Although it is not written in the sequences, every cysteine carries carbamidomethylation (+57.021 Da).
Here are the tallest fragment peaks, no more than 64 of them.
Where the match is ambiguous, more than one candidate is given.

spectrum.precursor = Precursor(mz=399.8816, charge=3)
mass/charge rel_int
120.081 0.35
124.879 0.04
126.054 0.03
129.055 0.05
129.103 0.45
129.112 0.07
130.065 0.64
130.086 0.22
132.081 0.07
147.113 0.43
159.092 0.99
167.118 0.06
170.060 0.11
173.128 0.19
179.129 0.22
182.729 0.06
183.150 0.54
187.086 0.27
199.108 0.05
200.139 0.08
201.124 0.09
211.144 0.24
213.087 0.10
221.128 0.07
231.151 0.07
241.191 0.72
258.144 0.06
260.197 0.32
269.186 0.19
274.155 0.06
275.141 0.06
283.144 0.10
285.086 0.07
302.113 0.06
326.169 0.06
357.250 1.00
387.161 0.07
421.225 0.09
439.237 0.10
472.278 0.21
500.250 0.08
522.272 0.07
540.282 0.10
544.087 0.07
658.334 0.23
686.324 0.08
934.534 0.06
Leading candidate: KYFTWDPIK
Reliability: firm, 99%
Modifications: none | Elemental formula: C60H84N12O14 | Mass error: -0.0 ppm | Matched intensity: 61% | Backbone bonds with an ion: 6 of 8 | Source protein: Glucosidase II subunit alpha (LOC113505102, A0A7E5WS29) | Measured neutral mass: 1196.623 Da
Ions assigned:
147.113 → y1
260.197 → y2
357.250 → y3
179.129 → y3^2
472.278 → y4
439.237 → b3
540.282 → b4
129.103 → y1-H2O
130.086 → y1-NH3
274.155 → b2-H2O
275.141 → b2-NH3
421.225 → b3-H2O
522.272 → b4-H2O
183.150 → internal PI-CO
211.144 → internal PI
213.087 → internal DP
302.113 → internal WD
326.169 → internal DPI
120.081 → Imm-F
159.092 → Imm-W

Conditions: Species in the dataset: Spodoptera frugiperda and Trichoplusia ni. Sample details: strain: High Five; material: cells; extract: tryptic peptides, high pH reversed-phase prefractionated; method: MaxQuant Andromeda peak list, HCD FTMS. Proteolysis was carried out with trypsin. Processing: isotope clusters collapsed and converted to charge 1; other peaks left as measured.